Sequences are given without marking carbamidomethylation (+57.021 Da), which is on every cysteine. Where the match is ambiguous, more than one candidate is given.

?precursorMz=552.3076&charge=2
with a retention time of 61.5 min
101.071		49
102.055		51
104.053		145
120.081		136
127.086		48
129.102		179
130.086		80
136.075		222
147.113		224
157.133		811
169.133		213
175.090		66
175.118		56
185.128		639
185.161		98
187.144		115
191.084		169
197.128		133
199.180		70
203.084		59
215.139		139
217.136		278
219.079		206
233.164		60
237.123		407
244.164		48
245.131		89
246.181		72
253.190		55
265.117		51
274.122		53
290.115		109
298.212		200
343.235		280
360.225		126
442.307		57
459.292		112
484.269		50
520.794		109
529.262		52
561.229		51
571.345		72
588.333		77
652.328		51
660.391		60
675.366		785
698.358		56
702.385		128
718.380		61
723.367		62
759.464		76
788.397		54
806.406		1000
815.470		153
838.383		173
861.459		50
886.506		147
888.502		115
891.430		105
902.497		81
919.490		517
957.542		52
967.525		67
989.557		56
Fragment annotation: 147.113 is y1+ +K | 246.181 is y2+ +V | 360.225 is y3+ +N | 459.292 is y4+ +V | 588.333 is y5+ +E | 675.366 is y6+ +S | 806.406 is y7+ +M | 919.490 is y8+ +I | 185.128 is b2+ +AL | 298.212 is b3+ +I | 129.102 is y1-H2O+ | 130.086 is y1-NH3+ | 788.397 is y7-H2O+ | 157.133 is a2+ | 217.136 is internal IM-CO | 245.131 is internal IM | 102.055 is Imm-E | 104.053 is Imm-M
Best candidate: ALIMSEVNVK [high, 99%]
Formula: C48H86N12O15S; Calculated mass: 1102.6056 Da; Precursor mass error: -4.5 ppm; Matched intensity: 53%; Bonds covered: 8 of 9; Taxon: Bacteroides intestinalis; Precursor neutral mass: 1102.601 Da; Residues the ladder does not order: A1-L2
Probably mixed in: M[Oxidation]AALMEVPVK [z=2] - 219.079 is b2+ | 290.115 is b3+ | 343.235 is y3+ | 571.345 is y5+ | 702.385 is y6+ | 815.470 is y7+ | 886.506 is y8+ | 957.542 is y9+

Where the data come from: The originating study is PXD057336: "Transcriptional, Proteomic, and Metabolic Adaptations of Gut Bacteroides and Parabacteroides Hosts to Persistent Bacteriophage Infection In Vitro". Cleaved with trypsin. Fragment spectra were generated by HCD and measured on Orbitrap Exploris 480.